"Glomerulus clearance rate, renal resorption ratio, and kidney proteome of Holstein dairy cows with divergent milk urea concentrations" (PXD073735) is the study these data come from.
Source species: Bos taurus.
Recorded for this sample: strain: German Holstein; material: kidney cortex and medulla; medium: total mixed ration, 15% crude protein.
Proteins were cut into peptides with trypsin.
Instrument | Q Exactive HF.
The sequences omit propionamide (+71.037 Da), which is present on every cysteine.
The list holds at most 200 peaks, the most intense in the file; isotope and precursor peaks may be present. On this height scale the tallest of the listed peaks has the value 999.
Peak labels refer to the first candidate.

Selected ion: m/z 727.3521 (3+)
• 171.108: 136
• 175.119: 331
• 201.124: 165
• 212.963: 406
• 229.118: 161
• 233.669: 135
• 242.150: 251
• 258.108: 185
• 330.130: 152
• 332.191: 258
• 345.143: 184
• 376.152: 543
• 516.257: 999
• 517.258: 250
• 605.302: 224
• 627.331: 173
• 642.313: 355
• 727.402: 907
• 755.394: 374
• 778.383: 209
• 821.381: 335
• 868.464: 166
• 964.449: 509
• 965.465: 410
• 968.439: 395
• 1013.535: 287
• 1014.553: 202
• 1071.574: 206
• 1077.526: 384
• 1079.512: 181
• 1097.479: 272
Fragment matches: y3 +GQK 332.191 | y5 +AW(ox) 605.302 | y7 +SE 821.381 | y8 +F 968.439 | y9 +E 1097.479 | b2 +LQ 242.150 | b6 642.313 | b7 +L 755.394 | b8 +L 868.464 | y4-H2O 516.257 | int. EEA 330.130 | y4-H2O isotope 517.258
Top hit: LQEEAALLSQEFSEAW(ox)GQK
Confidence: 75%
Neutral mass: 2179.034 Da